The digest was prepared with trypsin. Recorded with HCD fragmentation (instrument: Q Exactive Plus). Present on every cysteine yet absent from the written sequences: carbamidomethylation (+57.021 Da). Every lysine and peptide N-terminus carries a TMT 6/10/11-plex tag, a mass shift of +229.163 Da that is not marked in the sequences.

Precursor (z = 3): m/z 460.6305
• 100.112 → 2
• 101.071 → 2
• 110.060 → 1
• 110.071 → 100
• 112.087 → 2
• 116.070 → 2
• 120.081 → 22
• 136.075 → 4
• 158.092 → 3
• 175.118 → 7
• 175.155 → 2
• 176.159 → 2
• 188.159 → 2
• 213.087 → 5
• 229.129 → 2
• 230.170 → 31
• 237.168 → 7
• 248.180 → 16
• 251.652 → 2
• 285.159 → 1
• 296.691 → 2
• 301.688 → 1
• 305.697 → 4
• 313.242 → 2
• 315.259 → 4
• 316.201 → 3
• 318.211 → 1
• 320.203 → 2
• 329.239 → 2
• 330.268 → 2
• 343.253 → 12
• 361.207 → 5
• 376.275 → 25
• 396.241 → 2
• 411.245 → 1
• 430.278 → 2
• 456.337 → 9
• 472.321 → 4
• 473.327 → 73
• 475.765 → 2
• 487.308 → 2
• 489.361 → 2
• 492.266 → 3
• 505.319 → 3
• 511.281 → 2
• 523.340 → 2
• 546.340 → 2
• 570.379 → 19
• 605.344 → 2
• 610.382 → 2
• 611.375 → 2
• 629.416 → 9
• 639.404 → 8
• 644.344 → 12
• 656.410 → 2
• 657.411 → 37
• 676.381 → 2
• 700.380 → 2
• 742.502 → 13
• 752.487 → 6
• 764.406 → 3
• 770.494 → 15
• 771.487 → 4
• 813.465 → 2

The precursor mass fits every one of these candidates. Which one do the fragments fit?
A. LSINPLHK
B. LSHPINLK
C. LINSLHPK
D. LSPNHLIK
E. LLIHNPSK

C (LINSLHPK).

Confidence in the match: 99%
Labelled peaks: {"H immonium": 110.071, "y2": 473.327, "b4": 657.411, "cleaved tag": 230.170, "y1": 376.275, "b3": 570.379, "b5": 770.494, "a5": 742.502, "b1": 343.253, "a4": 629.416, "b2": 456.337, "b4-H2O": 639.404, "y2 2+": 237.168, "b5-H2O": 752.487, "y3 2+": 305.697, "a1": 315.259, "y3": 610.382}